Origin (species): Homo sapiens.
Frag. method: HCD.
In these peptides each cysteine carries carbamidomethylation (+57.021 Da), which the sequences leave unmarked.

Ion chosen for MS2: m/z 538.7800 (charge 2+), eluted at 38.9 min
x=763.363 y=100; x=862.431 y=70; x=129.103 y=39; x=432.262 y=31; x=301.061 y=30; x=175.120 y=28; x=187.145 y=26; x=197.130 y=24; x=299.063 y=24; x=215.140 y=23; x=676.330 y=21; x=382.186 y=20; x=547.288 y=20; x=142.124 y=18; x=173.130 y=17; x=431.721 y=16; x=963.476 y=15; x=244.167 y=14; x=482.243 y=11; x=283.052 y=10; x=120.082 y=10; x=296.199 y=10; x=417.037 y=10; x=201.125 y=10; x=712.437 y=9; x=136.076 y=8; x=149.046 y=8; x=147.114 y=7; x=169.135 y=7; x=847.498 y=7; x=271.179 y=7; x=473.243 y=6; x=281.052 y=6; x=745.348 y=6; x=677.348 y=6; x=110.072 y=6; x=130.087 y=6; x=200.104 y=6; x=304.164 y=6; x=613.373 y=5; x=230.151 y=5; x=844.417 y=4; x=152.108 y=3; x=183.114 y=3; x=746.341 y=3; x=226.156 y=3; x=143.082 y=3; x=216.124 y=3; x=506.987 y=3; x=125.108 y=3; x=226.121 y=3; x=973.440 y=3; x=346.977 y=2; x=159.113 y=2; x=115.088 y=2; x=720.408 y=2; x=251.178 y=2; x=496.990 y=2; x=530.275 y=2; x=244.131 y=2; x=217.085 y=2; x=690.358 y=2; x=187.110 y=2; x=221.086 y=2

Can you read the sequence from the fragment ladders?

The precursor, m/z 538.7800 with charge state 2+, has neutral mass 1075.545 Da.

For the y series, read from the C-terminus and start from water plus a proton (19.018):
y1 175.120: +156.102 = R
y2 304.164: +129.044 = E
y3 432.262: +128.098 = K
y4 547.288: +115.026 = D
y5 676.330: +129.042 = E
y6 763.363: +87.033 = S
y7 862.431: +99.068 = V
y8 963.476: +101.045 = T
Step from the last y ion to MH+: 113.08 = L/I

For the matched peptide, LTVSEDKER, the calculated mass is 1075.551 Da. Telling L from I takes more than these masses.

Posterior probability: 0.90
Peak annotations: 175.120: y1, 304.164: y2, 432.262: y3, 547.288: y4, 676.330: y5, 763.363: y6, 382.186: y6^2, 862.431: y7, 431.721: y7^2, 963.476: y8, 482.243: y8^2, 215.140: b2, 745.348: y6-H2O, 746.341: y6-NH3, 844.417: y7-H2O, 473.243: y8-H2O^2, 197.130: b2-H2O, 296.199: b3-H2O, 187.145: a2, 530.275: precursor-NH3^2, 159.113: internal VS-CO, 173.130: internal TV-CO, 183.114: internal TV-H2O, 187.110: internal VS, 201.125: internal TV, 217.085: internal SE, 244.131: internal DK